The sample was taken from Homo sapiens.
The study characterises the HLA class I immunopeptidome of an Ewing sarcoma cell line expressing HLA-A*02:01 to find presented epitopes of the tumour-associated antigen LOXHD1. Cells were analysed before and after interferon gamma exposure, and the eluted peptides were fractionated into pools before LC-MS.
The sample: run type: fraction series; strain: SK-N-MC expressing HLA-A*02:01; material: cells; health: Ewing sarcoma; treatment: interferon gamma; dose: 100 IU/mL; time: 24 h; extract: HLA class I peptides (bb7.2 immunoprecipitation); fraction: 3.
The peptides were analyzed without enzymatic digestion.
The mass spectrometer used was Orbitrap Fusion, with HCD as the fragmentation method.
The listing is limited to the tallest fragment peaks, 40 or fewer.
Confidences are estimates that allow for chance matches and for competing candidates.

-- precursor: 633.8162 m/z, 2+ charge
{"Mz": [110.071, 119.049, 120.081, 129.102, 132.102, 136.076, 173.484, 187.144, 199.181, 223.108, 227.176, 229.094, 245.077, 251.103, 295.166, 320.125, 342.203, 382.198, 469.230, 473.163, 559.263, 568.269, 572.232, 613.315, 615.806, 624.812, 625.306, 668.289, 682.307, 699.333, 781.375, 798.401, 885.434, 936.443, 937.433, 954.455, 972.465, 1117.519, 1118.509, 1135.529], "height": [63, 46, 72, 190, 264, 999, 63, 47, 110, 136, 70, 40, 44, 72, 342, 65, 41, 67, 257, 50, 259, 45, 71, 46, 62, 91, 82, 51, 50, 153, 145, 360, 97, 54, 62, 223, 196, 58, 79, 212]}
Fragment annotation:
132.10: y1 +L
295.17: y2 +Y
382.20: y3 +S
469.23: y4 +S
227.18: b2 +LL
342.20: b3 +D
699.33: b6 +ENN
798.40: b7 +V
885.43: b8 +S
972.47: b9 +S
1135.53: b10 +Y
682.31: b6-NH3
781.38: b7-NH3
954.46: b9-H2O
1117.52: b10-H2O
1118.51: b10-NH3
199.18: a2
624.81: p-H2O++
625.31: p-NH3++
223.11: int. SY-CO
229.09: int. NN
245.08: int. DE
251.10: int. SY
473.16: int. DENN
136.08: imm. Y
Possible peptides:
1) LLDENNVSSYL (0.99)
Calculated monoisotopic mass: 1265.6139 Da; Intensity explained: 78%; Cleavages seen: 7 of 10; Source protein: DNA-dependent protein kinase catalytic subunit (PRKDC, P78527); Position in protein: 3306-3316; Residues the ladder does not order: E4-N6